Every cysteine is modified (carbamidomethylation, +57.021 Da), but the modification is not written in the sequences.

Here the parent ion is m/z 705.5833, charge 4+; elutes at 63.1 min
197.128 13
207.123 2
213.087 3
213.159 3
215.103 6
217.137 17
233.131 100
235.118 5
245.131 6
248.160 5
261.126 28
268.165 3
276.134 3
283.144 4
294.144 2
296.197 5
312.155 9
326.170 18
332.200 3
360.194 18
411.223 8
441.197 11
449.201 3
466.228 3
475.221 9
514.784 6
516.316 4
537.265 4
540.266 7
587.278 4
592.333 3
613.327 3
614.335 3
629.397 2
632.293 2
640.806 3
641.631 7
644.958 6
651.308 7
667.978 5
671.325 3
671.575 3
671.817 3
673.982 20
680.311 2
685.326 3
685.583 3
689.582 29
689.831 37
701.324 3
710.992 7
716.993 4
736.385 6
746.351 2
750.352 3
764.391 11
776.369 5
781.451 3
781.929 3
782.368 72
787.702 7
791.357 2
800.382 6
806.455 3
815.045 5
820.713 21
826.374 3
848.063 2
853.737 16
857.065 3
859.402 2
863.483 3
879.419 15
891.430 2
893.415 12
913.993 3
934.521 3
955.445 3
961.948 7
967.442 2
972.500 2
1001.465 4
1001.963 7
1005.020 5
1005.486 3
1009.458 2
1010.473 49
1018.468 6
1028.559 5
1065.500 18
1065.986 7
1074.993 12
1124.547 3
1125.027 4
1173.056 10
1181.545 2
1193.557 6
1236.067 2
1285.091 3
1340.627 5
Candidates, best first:
  M(ox)IVDPVEPHGEMKFQWDLNAW(diox)TK	probable
PTMs: oxidation on M1 and dioxidation on W21
Molecular formula: C127H187N31O38S2
Calculated monoisotopic mass: 2818.3095 Da
Precursor error: -1.9 ppm
Share of listed intensity explained: 77%
Bond coverage: 17 of 22
Protein match: Transcription intermediary factor 1-beta (TRIM28, Q13263)
Residues whose order the peaks leave open: P5-V6, G10-K13, T22-K23
Peaks accounted for: y2 (248.160), y3 (466.228), y4 (537.265), y5 (651.308), y6 (764.391), y7 (879.419), y8 (1065.500), y9 (1193.557), y10 (1340.627), y14++ (893.415), y15++ (961.948), y15+++ (641.631), y16++ (1010.473), y16+++ (673.982), y17++ (1074.993), y17+++ (716.993), y19++ (1173.056), y19+++ (782.368), y20+++ (820.713), y21+++ (853.737), y22+++ (891.430), b2 (261.126), b3 (360.194), b4 (475.221), b7 (800.382), y3-NH3 (449.201), y16-H2O++ (1001.465), y16-NH3++ (1001.963), y17-H2O++ (1065.986), b2-CH4SO (197.128), b3-CH4SO (296.197), b4-CH4SO (411.223), b7-CH4SO (736.385), a2 (233.131), a3 (332.200), precursor-CH4SO++++ (689.582), precursor-NH3++++ (701.324), internal PH-CO (207.123), internal DP (213.087), internal IV (213.159), internal VD (215.103), internal PH (235.118), internal FQ (276.134), internal VDP (312.155), internal PVE (326.170), internal DPVE (441.197), precursor-CH4SO++++ isotope (689.831)

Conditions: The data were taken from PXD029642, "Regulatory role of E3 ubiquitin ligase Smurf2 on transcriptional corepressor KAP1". Species of origin: Homo sapiens. The study asks how the E3 ubiquitin ligase SMURF2 binds, ubiquitinates and regulates the transcriptional corepressor KAP1. FLAG-KAP1 was co-expressed in HEK293T cells with wild-type SMURF2, catalytically inactive SMURF2 (CG) or an empty MYC vector. FLAG-KAP1 complexes were immunoprecipitated and analysed by mass spectrometry to define the KAP1 interactome and its ubiquitination. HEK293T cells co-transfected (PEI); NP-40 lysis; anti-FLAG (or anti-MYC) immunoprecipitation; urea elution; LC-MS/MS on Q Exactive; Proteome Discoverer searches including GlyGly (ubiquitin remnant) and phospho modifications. Experimental condition: strain: HEK293T; material: cells; genotype: FLAG-KAP1 overexpression. Enzyme used for proteolysis: trypsin. MS/MS on Q Exactive, fragmentation by HCD.